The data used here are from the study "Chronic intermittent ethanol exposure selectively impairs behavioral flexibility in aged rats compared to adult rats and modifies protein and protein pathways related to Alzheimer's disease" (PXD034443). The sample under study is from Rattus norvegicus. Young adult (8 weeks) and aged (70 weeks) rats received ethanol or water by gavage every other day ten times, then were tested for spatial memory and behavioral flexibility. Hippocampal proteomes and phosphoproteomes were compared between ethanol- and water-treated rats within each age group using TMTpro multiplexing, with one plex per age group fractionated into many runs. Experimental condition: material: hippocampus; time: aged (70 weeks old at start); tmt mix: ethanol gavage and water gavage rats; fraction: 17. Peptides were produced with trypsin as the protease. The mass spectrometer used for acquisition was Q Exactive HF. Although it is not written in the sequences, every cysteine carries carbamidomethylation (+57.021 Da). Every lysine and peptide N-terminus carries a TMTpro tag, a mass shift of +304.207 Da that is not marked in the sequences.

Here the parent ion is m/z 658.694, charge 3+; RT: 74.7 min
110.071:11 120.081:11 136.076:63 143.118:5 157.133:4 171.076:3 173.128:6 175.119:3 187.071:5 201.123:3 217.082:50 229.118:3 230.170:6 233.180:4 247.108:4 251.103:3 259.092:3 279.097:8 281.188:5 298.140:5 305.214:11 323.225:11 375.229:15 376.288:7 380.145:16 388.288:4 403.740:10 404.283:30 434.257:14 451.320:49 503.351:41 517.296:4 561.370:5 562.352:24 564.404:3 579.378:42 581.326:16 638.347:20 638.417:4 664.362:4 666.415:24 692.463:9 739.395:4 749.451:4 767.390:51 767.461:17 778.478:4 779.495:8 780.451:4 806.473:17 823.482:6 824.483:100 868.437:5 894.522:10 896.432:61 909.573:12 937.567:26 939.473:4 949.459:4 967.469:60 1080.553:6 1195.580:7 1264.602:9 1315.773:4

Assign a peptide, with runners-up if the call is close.
#1 EFGEEALN[+0.9840]SLQK	0.99

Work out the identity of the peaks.
mz,ion
451.320,y1
579.378,y2
692.463,y3
779.495,y4
894.522,y5
434.257,b1
581.326,b2
638.347,b3
767.390,b4
896.432,b5
967.469,b6
1080.553,b7
1195.580,b8
561.370,y2-H2O
562.352,y2-NH3
949.459,b6-H2O
1264.602,b9-H2O
739.395,a4
868.437,a5
939.473,a6
173.128,internal-SL-CO
187.071,internal-GE
201.123,internal-SL
229.118,internal-LN[+0.9840]
259.092,internal-EE
120.081,F immonium
305.214,cleaved tag